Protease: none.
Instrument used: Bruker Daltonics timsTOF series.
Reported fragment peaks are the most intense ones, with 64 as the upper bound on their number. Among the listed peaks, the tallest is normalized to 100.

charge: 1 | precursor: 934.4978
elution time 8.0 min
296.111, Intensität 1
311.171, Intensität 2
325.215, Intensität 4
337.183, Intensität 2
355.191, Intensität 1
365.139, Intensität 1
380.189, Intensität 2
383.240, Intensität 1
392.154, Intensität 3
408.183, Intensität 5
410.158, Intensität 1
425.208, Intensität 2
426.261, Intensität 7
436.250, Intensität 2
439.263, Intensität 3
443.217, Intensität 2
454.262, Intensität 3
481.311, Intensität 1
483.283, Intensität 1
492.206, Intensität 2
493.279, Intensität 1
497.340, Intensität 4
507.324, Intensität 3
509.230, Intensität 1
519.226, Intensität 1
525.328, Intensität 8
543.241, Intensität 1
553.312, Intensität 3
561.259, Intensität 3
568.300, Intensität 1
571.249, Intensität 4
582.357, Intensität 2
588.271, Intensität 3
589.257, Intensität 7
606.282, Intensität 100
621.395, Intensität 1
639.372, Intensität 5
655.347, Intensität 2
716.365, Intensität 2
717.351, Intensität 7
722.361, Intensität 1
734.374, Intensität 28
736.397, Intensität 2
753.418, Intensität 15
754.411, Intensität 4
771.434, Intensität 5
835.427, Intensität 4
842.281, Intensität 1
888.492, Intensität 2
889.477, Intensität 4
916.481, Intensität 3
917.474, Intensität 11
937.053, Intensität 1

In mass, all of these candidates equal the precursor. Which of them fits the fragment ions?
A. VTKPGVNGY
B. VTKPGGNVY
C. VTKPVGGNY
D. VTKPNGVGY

Answer: C
Per candidate, the matched b and y ions number 8 for A, 7 for B, 10 for C and 6 for D.

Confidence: very high
Ion assignments: 296.111 [y2], 410.158 [y4], 509.230 [y5], 606.282 [y6], 734.374 [y7], 835.427 [y8], 426.261 [b4], 525.328 [b5], 582.357 [b6], 639.372 [b7], 753.418 [b8], 392.154 [y4-H2O], 492.206 [y5-NH3], 589.257 [y6-NH3], 717.351 [y7-NH3], 507.324 [b5-H2O], 736.397 [b8-NH3], 497.340 [a5], 916.481 [parent-H2O], 917.474 [parent-NH3], 311.171 [int PVGG], 325.215 [int KPV], 425.208 [int PVGGN], 754.411 [b8 isotope]